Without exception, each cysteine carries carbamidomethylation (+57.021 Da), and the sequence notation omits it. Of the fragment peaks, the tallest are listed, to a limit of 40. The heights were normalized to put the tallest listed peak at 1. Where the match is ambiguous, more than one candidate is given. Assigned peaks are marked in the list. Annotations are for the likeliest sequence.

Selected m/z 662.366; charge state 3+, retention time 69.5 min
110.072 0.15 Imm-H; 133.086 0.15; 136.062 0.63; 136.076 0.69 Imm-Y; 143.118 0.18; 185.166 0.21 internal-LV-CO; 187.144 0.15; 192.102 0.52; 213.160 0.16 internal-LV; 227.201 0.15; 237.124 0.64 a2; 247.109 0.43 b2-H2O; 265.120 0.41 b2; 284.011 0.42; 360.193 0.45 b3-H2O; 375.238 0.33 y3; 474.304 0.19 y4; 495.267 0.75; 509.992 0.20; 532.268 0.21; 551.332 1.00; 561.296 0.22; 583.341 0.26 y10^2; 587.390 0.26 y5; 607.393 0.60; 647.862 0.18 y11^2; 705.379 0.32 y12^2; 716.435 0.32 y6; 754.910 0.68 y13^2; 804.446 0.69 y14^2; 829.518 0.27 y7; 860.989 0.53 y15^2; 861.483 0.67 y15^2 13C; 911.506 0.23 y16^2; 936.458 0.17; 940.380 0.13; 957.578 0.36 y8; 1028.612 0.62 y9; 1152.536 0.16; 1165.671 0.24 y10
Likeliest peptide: YTLVVDEHAQLELVSLR
Probability correct: 0.99
Mods: none | Backbone bonds with an ion: 14 of 16 | From protein: C-Jun-amino-terminal kinase-interacting protein 1 (MAPK8IP1, Q9UQF2) | Protein positions: 381-397 | Neutral mass: 1984.076 Da

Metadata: Biological source: Homo sapiens. Cleavage enzyme: trypsin. Ions fragmented via HCD.